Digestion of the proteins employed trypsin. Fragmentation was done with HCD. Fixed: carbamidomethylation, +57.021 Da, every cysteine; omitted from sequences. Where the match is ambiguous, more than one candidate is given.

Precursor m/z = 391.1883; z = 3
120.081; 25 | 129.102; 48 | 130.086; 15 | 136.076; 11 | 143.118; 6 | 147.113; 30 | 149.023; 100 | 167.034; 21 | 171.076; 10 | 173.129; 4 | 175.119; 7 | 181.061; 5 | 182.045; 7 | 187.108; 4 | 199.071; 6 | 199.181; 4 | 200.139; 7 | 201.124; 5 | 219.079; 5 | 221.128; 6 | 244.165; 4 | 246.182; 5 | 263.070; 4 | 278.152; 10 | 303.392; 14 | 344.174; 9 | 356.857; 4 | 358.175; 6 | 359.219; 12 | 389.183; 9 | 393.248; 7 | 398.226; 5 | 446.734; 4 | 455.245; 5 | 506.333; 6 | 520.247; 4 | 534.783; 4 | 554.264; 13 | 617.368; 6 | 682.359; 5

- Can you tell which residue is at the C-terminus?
  That is lysine (K).

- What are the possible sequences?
  DM[+15.9949]NLKFEMK - high

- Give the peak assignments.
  {"y1-H2O": 129.102, "y1": 147.113, "immonium F": 120.081, "y1-NH3": 130.086, "y4": 554.264, "y2": 278.152, "y3-H2O": 389.183, "b2-CH4SO": 199.071, "y6^2": 398.226, "y7^2": 455.245, "y5": 682.359, "y8-NH3^2": 520.247, "b2": 263.070, "y7-NH3^2": 446.734}